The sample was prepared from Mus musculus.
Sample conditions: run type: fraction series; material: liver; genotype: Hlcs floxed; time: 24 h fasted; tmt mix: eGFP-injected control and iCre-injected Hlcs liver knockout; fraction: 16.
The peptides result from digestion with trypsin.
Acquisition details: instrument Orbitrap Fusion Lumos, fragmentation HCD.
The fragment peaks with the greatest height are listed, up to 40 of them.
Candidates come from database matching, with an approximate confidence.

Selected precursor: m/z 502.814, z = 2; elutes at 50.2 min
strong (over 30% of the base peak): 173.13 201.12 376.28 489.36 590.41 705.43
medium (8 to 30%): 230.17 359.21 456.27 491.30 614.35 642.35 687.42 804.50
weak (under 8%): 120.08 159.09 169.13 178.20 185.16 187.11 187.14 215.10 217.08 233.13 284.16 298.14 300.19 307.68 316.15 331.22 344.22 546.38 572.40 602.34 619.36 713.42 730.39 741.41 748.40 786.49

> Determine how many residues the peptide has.
Residue count: 7.

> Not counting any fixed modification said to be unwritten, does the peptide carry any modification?
Yes: a TMT 6/10/11-plex tag on K7.

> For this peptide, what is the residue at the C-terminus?
K, lysine.

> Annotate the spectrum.
173.13 a2; 187.11 internal VD-CO; 201.12 b2; 215.10 internal VD; 217.08 internal DT; 230.17 intact tag; 298.14 internal VDT-H2O; 300.19 b3; 316.15 internal VDT; 344.22 y4-H2O(2+); 376.28 y1; 489.36 y2; 572.40 y3-H2O; 590.41 y3; 687.42 y4-H2O; 705.43 y4; 786.49 y5-H2O; 804.50 y5

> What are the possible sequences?
SLVDTLK(tmt)
Probability: 0.98

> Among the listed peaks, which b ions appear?
b2 and b3.